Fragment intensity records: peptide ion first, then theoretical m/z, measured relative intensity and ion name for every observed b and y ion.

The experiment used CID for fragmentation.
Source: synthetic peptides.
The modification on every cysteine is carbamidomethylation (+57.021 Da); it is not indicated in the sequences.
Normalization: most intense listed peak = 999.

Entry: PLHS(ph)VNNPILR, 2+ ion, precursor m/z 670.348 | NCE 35
211.1441:20 <b2>,
288.2030:30 <y2>,
348.2030:60 <b3>,
413.2507:10 <y7(2+)>,
470.2079:20 <b8(2+)>,
498.3398:90 <y4>,
515.2014:20 <b4>,
565.2794:200 <y9(2+)>,
583.2919:40 <b10(2+)>,
612.3828:200 <y5>,
614.2698:50 <b5>,
621.8214:999 <y10(2+)>,
726.4257:140 <y6>,
728.3127:20 <b6>,
825.4941:80 <y7>,
842.3557:50 <b7>,
992.4925:50 <y8>,
1052.4924:10 <b9>,
1129.5514:10 <y9>,
1165.5765:20 <b10>

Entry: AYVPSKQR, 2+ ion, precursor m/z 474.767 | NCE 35
175.1190:20 <y1>,
235.1077:460 <b2>,
303.1775:20 <y2>,
308.1823:280 <y5(2+)>,
334.1761:120 <b3>,
357.7165:320 <y6(2+)>,
431.2725:20 <y3>,
439.2481:40 <y7(2+)>,
518.3045:40 <y4>,
615.3573:999 <y5>,
714.4257:80 <y6>

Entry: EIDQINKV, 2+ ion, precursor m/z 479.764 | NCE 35
243.1339:342 <b2>,
246.1812:628 <y2>,
358.1609:29 <b3>,
358.7005:542 <y6(2+)>,
360.2242:999 <y3>,
415.2425:114 <y7(2+)>,
421.2243:828 <b7(2+)>,
473.3082:428 <y4>,
486.2195:57 <b4>,
599.3035:200 <b5>,
601.3668:86 <y5>,
713.3464:200 <b6>,
716.3937:856 <y6>,
841.4414:285 <b7>

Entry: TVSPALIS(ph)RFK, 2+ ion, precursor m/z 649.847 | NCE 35
201.1234:80 <b2>,
288.1554:100 <b3>,
294.1812:70 <y2>,
365.6860:30 <y5(2+)>,
385.2082:40 <b4>,
422.2281:30 <y6(2+)>,
450.2823:130 <y3>,
456.2453:50 <b5>,
457.7466:949 <y7(2+)>,
503.2601:110 <b9(2+)>,
506.2730:999 <y8(2+)>,
549.7890:899 <y9(2+)>,
569.3293:70 <b6>,
576.7943:20 <b10(2+)>,
599.3232:90 <y10(2+)>,
617.2807:500 <y4>,
682.4134:40 <b7>,
730.3647:70 <y5>,
843.4488:80 <y6>,
914.4859:140 <y7>,
1005.5129:20 <b9>,
1011.5387:120 <y8>,
1098.5707:90 <y9>,
1152.5813:100 <b10>